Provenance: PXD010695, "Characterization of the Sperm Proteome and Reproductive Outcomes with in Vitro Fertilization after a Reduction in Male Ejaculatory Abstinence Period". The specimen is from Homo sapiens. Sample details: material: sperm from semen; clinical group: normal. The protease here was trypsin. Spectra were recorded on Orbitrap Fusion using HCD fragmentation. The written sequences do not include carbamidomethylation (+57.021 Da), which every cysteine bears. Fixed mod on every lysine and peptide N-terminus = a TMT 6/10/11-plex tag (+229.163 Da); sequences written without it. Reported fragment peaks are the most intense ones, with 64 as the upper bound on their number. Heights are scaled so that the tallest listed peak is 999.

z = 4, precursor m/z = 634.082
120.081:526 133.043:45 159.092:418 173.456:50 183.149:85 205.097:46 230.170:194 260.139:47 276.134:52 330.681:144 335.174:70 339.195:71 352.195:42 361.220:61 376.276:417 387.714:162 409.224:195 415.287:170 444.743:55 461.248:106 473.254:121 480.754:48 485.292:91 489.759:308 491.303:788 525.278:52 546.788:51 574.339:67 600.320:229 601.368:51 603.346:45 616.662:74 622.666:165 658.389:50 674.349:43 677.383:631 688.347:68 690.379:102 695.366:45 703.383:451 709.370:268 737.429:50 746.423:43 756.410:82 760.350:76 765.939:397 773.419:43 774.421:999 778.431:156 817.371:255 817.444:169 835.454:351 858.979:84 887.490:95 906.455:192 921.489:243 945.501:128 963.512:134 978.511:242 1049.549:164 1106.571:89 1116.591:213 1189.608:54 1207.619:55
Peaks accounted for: 361.220 is y3+ | 603.346 is y5+ | 690.379 is y6+ | 906.455 is y8+ | 1116.591 is y10+ | 737.429 is y11++ | 765.939 is y12++ | 858.979 is y13++ | 887.490 is y14++ | 485.292 is b3+ | 600.320 is b4+ | 760.350 is b5+ | 817.371 is b6+ | 709.370 is b9++ | 601.368 is int. WGK | 658.389 is int. GWGK | 133.043 is immonium C(cam) | 159.092 is immonium W | 230.170 is cleaved tag
Ranked matches:
  GPTDCGWGKPISESLESVR | near certain
Modifications: only the fixed ones | Chemical formula: C104[13C]8H179N27[15N]2O35S | Bond coverage: 11 of 18 | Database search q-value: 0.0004 | Protein: Sperm acrosome membrane-associated protein 1 (SPACA1, Q9HBV2) | Measured neutral mass: 2532.299 Da | Residues whose order the peaks leave open: G1-T3, P10-I11, S12-E13, L15-E16, S17-R19